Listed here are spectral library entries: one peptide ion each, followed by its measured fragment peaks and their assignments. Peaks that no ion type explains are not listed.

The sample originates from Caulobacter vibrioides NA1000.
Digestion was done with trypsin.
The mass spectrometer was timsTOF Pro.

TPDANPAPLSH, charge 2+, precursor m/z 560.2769
225.099	11	y2-H2O
243.107	10	y2
284.124	15	internal PDA
296.124	8	b3-H2O
314.134	23	b3
367.160	4	b4-H2O
379.235	10	internal PAPL
385.171	24	b4
398.167	18	internal PDAN
435.240	10	y4-H2O
453.246	79	y4
466.269	14	internal PAPLS
481.200	8	b5-H2O
499.212	28	b5
501.243	8	y10-NH3++
524.288	17	y5
566.257	4	internal PDANPA
603.325	7	y6-H2O
621.335	100	y6
639.305	5	a7
667.303	13	b7
735.378	29	y7
806.415	9	y8
946.461	7	b10-H2O
1018.497	30	y10
1119.546	46	parent
Match confidence: secure, 99%

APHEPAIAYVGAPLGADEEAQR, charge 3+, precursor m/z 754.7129
454.230	6	internal PLGAD
503.255	10	y4
525.268	6	b10++
543.265	100	y10++
553.791	18	b11++
589.300	9	b12++
589.804	13	b12++ 13C
603.287	9	b6
607.302	12	y12++
632.293	11	y5
716.373	11	b7
747.336	20	y6
787.410	28	b8
818.367	17	y7
875.385	35	y8
922.473	11	a9
950.481	26	b9
988.464	8	y9
1049.551	6	b10
1085.529	78	y10
1106.565	40	b11
1156.559	19	y11
1177.604	30	b12
Match confidence: secure, 99%

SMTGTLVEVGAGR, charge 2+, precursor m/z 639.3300
219.078	5	b2
233.097	4	internal MT
303.179	3	y3
343.170	3	y4-NH3
359.135	4	b4-H2O
360.196	31	y4
373.207	7	internal TGTL
459.267	31	y5
460.185	8	b5-H2O
478.202	5	b5
521.289	19	y11-H2O++
573.269	25	b6-H2O
588.312	79	y6
591.281	5	b6
630.330	7	parent-H2O++
630.825	17	parent-NH3++
672.336	14	b7-H2O
687.377	100	y7
800.461	52	y8
901.513	14	y9
958.524	21	y10
1041.574	12	y11-H2O
1059.580	43	y11
1277.656	10	parent
Match confidence: secure, 99%

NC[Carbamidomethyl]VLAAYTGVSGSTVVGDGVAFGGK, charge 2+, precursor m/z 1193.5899
261.156	4	y3
275.080	3	b2
374.149	13	b3
479.266	2	y5
487.233	4	b4
558.270	15	b5
629.306	5	b6
635.352	3	y7
792.370	13	b7
807.397	23	y9
893.418	9	b8
906.467	9	y10
950.455	2	b9
1005.541	3	y11
1049.505	9	b10
1136.542	2	b11
1176.571	3	y13-NH3
1337.685	8	y15
1436.756	2	y16
1579.792	2	b16
1594.833	2	y18
1595.824	4	y18 13C
2386.171	100	parent
Match confidence: secure, 99%